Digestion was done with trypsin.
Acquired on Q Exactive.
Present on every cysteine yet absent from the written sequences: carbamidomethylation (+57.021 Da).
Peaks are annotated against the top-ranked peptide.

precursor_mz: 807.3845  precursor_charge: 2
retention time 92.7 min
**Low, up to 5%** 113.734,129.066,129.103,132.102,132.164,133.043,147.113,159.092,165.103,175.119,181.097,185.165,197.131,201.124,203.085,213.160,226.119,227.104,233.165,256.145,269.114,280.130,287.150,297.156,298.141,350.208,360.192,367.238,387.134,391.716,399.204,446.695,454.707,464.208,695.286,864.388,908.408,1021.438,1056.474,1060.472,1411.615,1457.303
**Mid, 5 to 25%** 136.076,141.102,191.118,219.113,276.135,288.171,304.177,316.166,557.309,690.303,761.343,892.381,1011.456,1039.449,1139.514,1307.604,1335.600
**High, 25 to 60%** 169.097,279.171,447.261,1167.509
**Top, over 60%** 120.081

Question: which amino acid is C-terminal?
L/I, leucine or isoleucine.

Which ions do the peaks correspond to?
132.102: y1, 279.171: y2, 350.208: y3, 447.261: y4, 304.177: b2, 464.208: b3, 690.303: b5, 761.343: b6, 892.381: b7, 446.695: b7++, 1039.449: b8, 1167.509: b9, 1335.600: b11, 287.150: b2-NH3, 1021.438: b8-H2O, 864.388: a7, 1011.456: a8, 1139.514: a9, 1307.604: a11, 141.102: int(PA-CO), 169.097: int(PA), 191.118: int(AF-CO), 203.085: int(AM), 219.113: int(AF), 226.119: int(QP), 227.104: int(PE), 276.135: int(FQ), 280.130: int(PEA-H2O), 297.156: int(QPA), 298.141: int(PEA), 316.166: int(PAF), 387.134: int(CPE), 120.081: imm F, 133.043: imm C(cam)

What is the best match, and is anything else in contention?
1. FRCPEAMFQPAFL | confident, 99%

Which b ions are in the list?
b2, b3, b5, b6, b7, b8, b9 and b11.

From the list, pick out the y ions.
y1, y2, y3 and y4.

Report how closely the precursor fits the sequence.
The error is +0.9 ppm relative to the theoretical m/z of 807.3838.